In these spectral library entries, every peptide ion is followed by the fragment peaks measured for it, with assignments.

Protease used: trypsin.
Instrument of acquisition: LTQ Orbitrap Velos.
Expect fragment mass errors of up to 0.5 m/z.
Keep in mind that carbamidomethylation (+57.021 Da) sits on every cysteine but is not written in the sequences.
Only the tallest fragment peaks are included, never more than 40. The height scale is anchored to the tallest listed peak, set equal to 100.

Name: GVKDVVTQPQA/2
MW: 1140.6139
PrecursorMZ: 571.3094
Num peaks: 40
226.1 13
233.1 9
261.1 14
315.2 90 y3
443.3 29 y4
470.3 9
484.5 14
499.3 27 b5
512.4 13
517.6 10
518.4 11
526.7 26
527.3 18
528.3 17
535.3 17
537.5 9
542.4 10
543.4 14
544.3 73 y5
545.3 13 y5 13C
548.5 10
552.1 21
553.2 44
554.1 28
558.3 10
559.4 11
561.0 63
562.0 48
562.9 21
598.3 87 b6
599.3 19 b6 13C
613.3 15
643.3 24 y6
699.3 45 b7
700.4 11 b7 13C
779.3 16
827.5 100 b8
828.4 29 b8 13C
878.3 34
879.3 21
Posterior probability: 99%